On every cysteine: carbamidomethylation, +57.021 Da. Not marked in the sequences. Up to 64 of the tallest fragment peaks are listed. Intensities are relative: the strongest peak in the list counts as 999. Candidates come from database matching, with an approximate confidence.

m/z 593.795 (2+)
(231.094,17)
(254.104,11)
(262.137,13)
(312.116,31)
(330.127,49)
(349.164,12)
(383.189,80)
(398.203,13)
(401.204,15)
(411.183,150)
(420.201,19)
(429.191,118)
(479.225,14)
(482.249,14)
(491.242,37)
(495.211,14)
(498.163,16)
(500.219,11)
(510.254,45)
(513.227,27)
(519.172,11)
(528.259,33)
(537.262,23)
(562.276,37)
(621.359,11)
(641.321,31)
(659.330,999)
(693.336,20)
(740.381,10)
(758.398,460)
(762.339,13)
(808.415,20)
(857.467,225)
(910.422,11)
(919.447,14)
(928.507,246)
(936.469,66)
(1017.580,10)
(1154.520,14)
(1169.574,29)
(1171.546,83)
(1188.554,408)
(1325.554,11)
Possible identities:
  EEAVVPAAASDK (confident, 99%)
Monoisotopic mass: 1185.5877 Da; Matched intensity: 74%; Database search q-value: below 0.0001; Source protein: Phosphatidylinositol transfer protein SFH5 (PDIGIT_LOCUS13756, A0A9W4UQR0); Protein positions: 47-58; Organism: Periconia digitata; Observed mass: 1185.575 Da; Order taken from the database: D11-K12
Fragment assignments: 659.33 is y7, 758.40 is y8, 928.51 is y10, 857.47 is y9, 411.18 is b4-H2O, 429.19 is b4, 330.13 is b3, 510.25 is b5-H2O, 562.28 is y6, 491.24 is y5, 528.26 is b5, 312.12 is b3-H2O, 641.32 is y7-H2O, 513.23 is int. PAAASD, 420.20 is y4, 231.09 is a2, 398.20 is int. PAAAS, 262.14 is y2, 349.16 is y3, 740.38 is y8-H2O

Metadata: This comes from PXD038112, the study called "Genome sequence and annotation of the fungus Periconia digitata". The sample analysed here came from Periconia digitata. Proteomic data were generated to support genome annotation of the fungus Periconia digitata, grown in several liquid media. Mycelium proteins were extracted sequentially with different buffers and analysed by LC-MS/MS. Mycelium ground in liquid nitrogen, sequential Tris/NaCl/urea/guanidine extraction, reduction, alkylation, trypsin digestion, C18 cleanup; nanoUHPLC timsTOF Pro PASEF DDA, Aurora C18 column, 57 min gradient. The proteins underwent trypsin digestion. Tandem mass spectra were obtained on timsTOF Pro.